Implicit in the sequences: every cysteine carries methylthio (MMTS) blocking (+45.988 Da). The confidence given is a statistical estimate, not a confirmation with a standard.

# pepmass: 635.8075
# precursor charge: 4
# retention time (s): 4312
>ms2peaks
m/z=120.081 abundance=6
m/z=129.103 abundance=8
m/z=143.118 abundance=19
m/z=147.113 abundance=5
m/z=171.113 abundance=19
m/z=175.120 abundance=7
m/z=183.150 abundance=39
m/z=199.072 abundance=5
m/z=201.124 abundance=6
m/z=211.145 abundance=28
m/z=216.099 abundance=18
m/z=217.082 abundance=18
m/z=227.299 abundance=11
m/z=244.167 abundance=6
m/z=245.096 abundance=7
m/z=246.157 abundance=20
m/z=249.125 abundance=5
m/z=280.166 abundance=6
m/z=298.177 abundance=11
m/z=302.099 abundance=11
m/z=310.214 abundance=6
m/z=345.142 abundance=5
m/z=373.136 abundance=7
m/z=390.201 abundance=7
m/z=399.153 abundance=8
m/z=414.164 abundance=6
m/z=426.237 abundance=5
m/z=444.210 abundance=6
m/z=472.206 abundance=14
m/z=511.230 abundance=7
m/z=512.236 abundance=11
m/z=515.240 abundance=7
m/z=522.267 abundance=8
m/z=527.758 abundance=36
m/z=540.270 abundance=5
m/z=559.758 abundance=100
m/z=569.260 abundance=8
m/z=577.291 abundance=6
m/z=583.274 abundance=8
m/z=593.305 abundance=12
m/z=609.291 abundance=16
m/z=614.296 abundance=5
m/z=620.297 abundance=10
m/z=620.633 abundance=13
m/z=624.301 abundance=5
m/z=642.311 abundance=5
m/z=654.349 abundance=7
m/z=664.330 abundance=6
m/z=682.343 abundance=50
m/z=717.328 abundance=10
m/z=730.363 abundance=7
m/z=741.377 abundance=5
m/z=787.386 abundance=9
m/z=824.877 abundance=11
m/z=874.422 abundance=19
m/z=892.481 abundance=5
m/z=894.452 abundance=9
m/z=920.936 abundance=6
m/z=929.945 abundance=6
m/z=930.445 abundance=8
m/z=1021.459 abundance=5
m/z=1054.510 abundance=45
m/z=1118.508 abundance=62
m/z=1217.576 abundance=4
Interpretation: VAN[+0.9840]GEPLPLSQSEVPM[+15.9949]SGHAFEAR
P(correct): 0.95
Modified residues: deamidation on N3 and oxidation on M16
Elemental formula: C109H170N30O38S
Precursor mass error: -0.2 ppm
Explained intensity: 87%
Bonds covered: 16 of 23
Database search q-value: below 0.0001
Observed mass: 2539.201 Da
Residues whose order the peaks leave open: V1-A2, N3-E5, P8-L9, S10-Q11, S12-E13, F21-E22
Ion assignments: y10++ = 559.758 | y10 = 1118.508 | b7 = 682.343 | y10-CH4SO = 1054.510 | int(PL-CO) = 183.150 | y10-CH4SO++ = 527.758 | int(PL) = 211.145 | y2 = 246.157 | b2 = 171.113 | y8 = 874.422 | a2 = 143.118 | int(SE) = 217.082 | int(SQ) = 216.099 | y11++ = 609.291 | b5 = 472.206 | y17+++ isotope = 620.633 | y5 = 593.305 | y15++ = 824.877 | int(PLS) = 298.177 | int(N[+0.9840]GE) = 302.099 | y17+++ = 620.297 | y13++ = 717.328 | y7 = 787.386 | y4 = 522.267 | b6 = 569.260 | int(N[+0.9840]GEP) = 399.153 | y17++ isotope = 930.445 | y6 = 730.363 | int(AN[+0.9840]GE) = 373.136 | int(PM[+15.9949]) = 245.096 | a7 = 654.349 | y1 = 175.120 | y9++ = 511.230 | y17-H2O++ = 920.936 | int(LS) = 201.124 | a5 = 444.210 | int(PLS-H2O) = 280.166 | Imm-F = 120.081 | y11-CH4SO++ = 577.291 | y17++ = 929.945 | b7-H2O = 664.330 | int(PLSQSE) = 642.311 | b9 = 892.481 | int(SE-H2O) = 199.072 | y9 = 1021.459 | int(PLSQ) = 426.237 | int(QSE) = 345.142 | y11 = 1217.576

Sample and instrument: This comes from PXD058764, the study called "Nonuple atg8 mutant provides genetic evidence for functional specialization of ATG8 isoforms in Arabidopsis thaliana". The specimen is from Arabidopsis thaliana. Experimental condition: strain: Col-0; material: seedlings, 7-day-old; extract: streptavidin pull-down of biotinylated proteins, on-bead trypsin digest. Cleaved with trypsin. How were the spectra acquired? On Orbitrap Exploris 480, using HCD.